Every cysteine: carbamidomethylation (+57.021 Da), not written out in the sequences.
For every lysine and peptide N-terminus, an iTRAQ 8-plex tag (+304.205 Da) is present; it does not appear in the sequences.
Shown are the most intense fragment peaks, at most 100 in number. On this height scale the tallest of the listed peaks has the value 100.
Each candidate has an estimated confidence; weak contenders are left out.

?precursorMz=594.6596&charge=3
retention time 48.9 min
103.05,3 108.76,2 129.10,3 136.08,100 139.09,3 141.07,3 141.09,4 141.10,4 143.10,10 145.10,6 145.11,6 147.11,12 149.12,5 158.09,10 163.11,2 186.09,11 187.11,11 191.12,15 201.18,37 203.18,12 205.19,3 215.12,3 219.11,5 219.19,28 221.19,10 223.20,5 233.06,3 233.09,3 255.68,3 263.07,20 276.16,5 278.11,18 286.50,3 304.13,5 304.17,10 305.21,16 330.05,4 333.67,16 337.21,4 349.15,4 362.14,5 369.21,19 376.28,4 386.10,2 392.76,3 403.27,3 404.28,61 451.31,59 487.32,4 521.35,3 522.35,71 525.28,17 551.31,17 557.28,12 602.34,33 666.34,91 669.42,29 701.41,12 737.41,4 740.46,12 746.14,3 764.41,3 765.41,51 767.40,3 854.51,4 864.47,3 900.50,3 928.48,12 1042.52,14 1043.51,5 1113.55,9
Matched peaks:
imm Y	136.08
internal NA-CO	158.09
internal NA	186.09
internal AF-CO	191.12
internal AF	219.11
internal M[Oxidation]D	263.07
internal YN	278.11
cleaved tag	305.21
internal M[Oxidation]DV	362.14
a1	376.28
b1	404.28
y1	451.31
b2-CH4SO	487.32
y2	522.35
b2	551.31
b3-CH4SO	602.34
b3	666.34
y3	669.42
b4-CH4SO	701.41
a4	737.41
y4	740.46
b4	765.41
y5	854.51
b5-CH4SO	864.47
b5	928.48
b6	1042.52
b7	1113.55
Best candidate: VM[Oxidation]DVYNAFAK, probability 99%
Modified residues: oxidation on M2 | Precursor error: -4.1 ppm | Share of listed intensity explained: 69% | Backbone bonds with an ion: 9 of 9 | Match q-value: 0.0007 | Measured neutral mass: 1780.957 Da | Stretches of unproven order: none

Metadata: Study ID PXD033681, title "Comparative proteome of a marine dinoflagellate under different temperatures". Source species: Prorocentrum donghaiense. The study asks how temperature changes the proteome of the marine dinoflagellate Prorocentrum donghaiense. Cultures were acclimated semi-continuously at 19, 22, 25 and 28 °C, and two biological replicates per temperature were combined in one iTRAQ 8-plex set that was fractionated before LC-MS/MS. Sample conditions: material: cells; medium: K medium in filtered seawater (30 psu); itraq mix: 19, 22, 25 and 28 °C, two biological replicates each. Enzyme used for proteolysis: trypsin. Fragment spectra were generated by HCD and measured on Q Exactive.